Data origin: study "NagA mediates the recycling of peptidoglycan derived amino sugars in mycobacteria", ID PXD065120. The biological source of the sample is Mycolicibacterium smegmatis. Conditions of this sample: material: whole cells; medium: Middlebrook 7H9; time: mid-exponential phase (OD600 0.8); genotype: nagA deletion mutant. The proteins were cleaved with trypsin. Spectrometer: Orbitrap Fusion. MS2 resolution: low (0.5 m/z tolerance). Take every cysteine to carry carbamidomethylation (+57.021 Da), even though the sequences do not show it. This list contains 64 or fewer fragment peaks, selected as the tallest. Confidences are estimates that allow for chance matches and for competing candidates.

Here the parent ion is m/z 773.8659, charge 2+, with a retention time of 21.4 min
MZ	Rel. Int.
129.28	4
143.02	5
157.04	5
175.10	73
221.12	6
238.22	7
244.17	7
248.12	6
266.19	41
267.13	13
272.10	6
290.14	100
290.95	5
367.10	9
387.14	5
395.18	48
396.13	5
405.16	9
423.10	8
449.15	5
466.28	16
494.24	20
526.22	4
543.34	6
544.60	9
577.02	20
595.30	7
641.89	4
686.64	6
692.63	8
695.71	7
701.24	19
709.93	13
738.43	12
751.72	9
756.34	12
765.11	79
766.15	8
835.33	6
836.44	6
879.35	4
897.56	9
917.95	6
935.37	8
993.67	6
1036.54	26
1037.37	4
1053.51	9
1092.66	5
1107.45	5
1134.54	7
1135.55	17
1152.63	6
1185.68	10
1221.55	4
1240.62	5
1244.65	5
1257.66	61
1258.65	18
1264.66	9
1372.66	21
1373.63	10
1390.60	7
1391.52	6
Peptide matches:
1. AGHEVTVYERDDR, secure, 99%
Precursor error: +0.0 ppm
Cleavages seen: 9 of 12
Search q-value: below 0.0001
From protein: Glutamate synthase, NADH/nadph, small subunit (MSMEG_3226, A0QXA2)
Residues: 176-188
Species: Mycolicibacterium smegmatis
Order not shown by the fragments: V7-R10
Fragment annotation: 157.04 is y1-H2O+, 175.10 is y1+, 238.22 is a3+, 248.12 is b3-H2O+, 266.19 is b3+, 272.10 is y2-H2O+, 290.14 is y2+, 367.10 is a4+, 387.14 is y3-H2O+, 395.18 is b4+, 396.13 is b4+ 13C, 405.16 is y3+, 466.28 is a5+, 494.24 is b5+, 543.34 is y4-H2O+, 577.02 is y9++, 595.30 is b6+, 709.93 is y11++, 738.43 is y12++, 765.11 is parent-H2O++, 835.33 is y6-H2O+, 836.44 is y6-NH3+, 935.37 is y7-NH3+, 1036.54 is y8-NH3+, 1037.37 is y8-NH3+ 13C, 1053.51 is y8+, 1134.54 is y9-H2O+, 1135.55 is y9-NH3+, 1152.63 is y9+, 1240.62 is b11-NH3+, 1257.66 is b11+, 1258.65 is b11+ 13C, 1264.66 is y10-NH3+, 1372.66 is b12+, 1373.63 is b12+ 13C